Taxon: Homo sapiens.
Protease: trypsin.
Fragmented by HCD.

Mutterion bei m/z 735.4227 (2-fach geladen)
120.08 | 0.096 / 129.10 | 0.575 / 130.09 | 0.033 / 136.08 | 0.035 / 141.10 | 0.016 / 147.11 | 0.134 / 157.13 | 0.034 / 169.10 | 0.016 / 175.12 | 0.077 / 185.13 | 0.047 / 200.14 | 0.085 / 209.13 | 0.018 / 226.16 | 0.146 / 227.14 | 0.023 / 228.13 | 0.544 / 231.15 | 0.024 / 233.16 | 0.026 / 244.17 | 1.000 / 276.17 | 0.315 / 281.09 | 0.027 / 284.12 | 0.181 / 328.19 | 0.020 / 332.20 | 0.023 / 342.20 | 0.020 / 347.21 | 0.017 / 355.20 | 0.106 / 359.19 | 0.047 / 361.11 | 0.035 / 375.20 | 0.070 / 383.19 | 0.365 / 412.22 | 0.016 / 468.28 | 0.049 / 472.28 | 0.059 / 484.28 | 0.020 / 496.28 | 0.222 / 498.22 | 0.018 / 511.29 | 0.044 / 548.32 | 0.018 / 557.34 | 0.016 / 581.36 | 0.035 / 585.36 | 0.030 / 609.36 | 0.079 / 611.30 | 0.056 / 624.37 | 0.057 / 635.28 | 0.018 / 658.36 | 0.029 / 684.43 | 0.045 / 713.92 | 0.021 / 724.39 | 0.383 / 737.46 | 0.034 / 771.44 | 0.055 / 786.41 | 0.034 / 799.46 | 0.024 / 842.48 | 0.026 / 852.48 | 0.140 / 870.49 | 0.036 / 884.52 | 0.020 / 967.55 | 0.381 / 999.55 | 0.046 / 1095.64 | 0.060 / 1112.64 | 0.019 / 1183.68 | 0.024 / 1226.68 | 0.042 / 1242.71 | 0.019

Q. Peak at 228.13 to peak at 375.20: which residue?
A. Peak-to-peak difference 147.07; matches phenylalanine (F), residue mass 147.07.

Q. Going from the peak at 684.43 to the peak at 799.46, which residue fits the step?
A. The interval measures 115.03 and matches aspartate (D), residue mass 115.03.

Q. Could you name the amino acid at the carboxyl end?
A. K = lysine.

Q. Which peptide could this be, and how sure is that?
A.
* (+43.01)-ALFKPADVILDPK (very strong)

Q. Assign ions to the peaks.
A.
mz,ion
147.11,y1
244.17,y2
359.19,y3
472.28,y4
585.36,y5
684.43,y6
799.46,y7
870.49,y8
967.55,y9
484.28,y9 2+
1095.64,y10
548.32,y10 2+
1242.71,y11
228.13,b2
375.20,b3
786.41,b7
1226.68,b11
129.10,y1-H2O
130.09,y1-NH3
226.16,y2-H2O
227.14,y2-NH3
852.48,y8-H2O
200.14,a2
347.21,a3
141.10,internal PA-CO
169.10,internal PA
276.17,internal FK
284.12,internal PAD
328.19,internal DVI
342.20,internal ILD
383.19,internal PADV
412.22,internal KPAD
496.28,internal PADVI
609.36,internal PADVIL
120.08,imm(F)